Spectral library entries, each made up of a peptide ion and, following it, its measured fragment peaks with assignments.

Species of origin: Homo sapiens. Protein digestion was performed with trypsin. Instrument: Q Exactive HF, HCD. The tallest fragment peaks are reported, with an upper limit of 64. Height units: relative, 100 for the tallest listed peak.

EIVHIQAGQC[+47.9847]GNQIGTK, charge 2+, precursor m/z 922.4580
129.102, 14.3 y1-H2O
130.087, 8.8 y1-NH3
147.113, 18.2 y1
175.120, 4.5
226.119, 4.8
248.161, 13.5 y2
251.150, 4.8 int HI
279.135, 5.5
287.172, 9.9 y3-H2O
305.182, 100.0 y3
341.148, 4.7
365.220, 4.5
379.209, 5.9 int HIQ
418.265, 44.5 y4
450.245, 4.3 int HIQA
461.252, 8.0 b4-H2O
479.262, 31.8 b4
529.299, 6.8 y5-NH3
536.284, 9.2
546.328, 14.9 y5
564.350, 5.4 a5
574.337, 6.9 b5-H2O
592.346, 21.5 b5
600.350, 8.7
649.371, 5.7
660.365, 12.1 y6
700.361, 6.8 y7-NH3
702.393, 19.6 b6-H2O
705.363, 5.1
707.246, 5.5
717.390, 37.6 y7
720.404, 25.7 b6
750.418, 5.8
773.432, 15.7 b7-H2O
776.403, 10.0
776.904, 17.7
791.443, 19.0 b7
848.464, 6.0 b8
851.367, 4.5
858.506, 45.6
868.384, 5.2 y8
869.944, 8.7
870.457, 5.2
878.493, 4.5
904.484, 10.9
905.476, 12.5
913.952, 4.4
958.516, 13.1 b9-H2O
976.523, 18.5 b9
1001.551, 7.6
1019.572, 7.9
1025.572, 7.5
1026.580, 12.3
1027.567, 11.4
1045.540, 4.2
1053.460, 4.5 y10
1124.502, 7.2 y11
1140.623, 4.4
1184.607, 4.2
1185.626, 4.2
1408.647, 4.5
1409.622, 6.5 b13-NH3
1410.604, 5.1
1426.662, 4.5
Probability correct: 0.90

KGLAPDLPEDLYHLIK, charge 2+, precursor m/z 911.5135
129.102, 22.9 y1-H2O
136.076, 13.2 imm. Y
147.113, 9.6 y1
155.118, 12.8
175.119, 9.1
213.087, 8.9 int PD
242.150, 7.9 int GLA
251.151, 10.2 int HL
257.162, 11.1
260.197, 10.9 y2
281.198, 5.7 b3-H2O
299.209, 9.1 b3
325.226, 5.7
326.172, 7.2 int PDL
342.250, 22.7 a4
352.234, 7.3 b4-H2O
370.245, 94.9 b4
373.282, 19.0 y3
414.213, 6.9 int LYH
510.341, 22.9 y4
564.314, 8.6 y9^2
582.324, 21.8 b6
667.414, 10.3 a7
673.403, 11.2 y5
695.411, 27.7 b7
711.379, 14.0
725.372, 84.5 b13^2
726.892, 10.8 y12^2
755.333, 5.3 int PEDLYH
762.408, 7.3 y13^2
767.918, 9.4
768.425, 10.7
781.916, 51.1 b14^2
786.491, 16.9 y6
838.458, 21.9 b15^2
847.462, 6.0 y15^2
868.428, 9.1
901.511, 5.5 y7
902.509, 9.6 precursor-H2O^2
903.006, 12.0 precursor-NH3^2
981.512, 12.1
1036.533, 17.5 b10
1080.506, 11.2
1127.614, 56.1 y9
1129.633, 5.9
1149.616, 13.6 b11
1193.579, 15.2
1194.600, 9.6
1240.700, 28.0 y10
1241.686, 16.6
1242.674, 5.2
1306.681, 18.5
1312.680, 58.7 b12
1314.700, 11.0
1355.732, 5.9 y11
1434.758, 8.5 y12-H2O
1449.763, 11.3
1452.772, 100.0 y12
1461.827, 7.7
1523.828, 13.8 y13
1524.811, 18.0
1562.851, 5.3
1693.934, 5.4 y15
1694.943, 7.5 y15 isotope
Probability correct: 0.99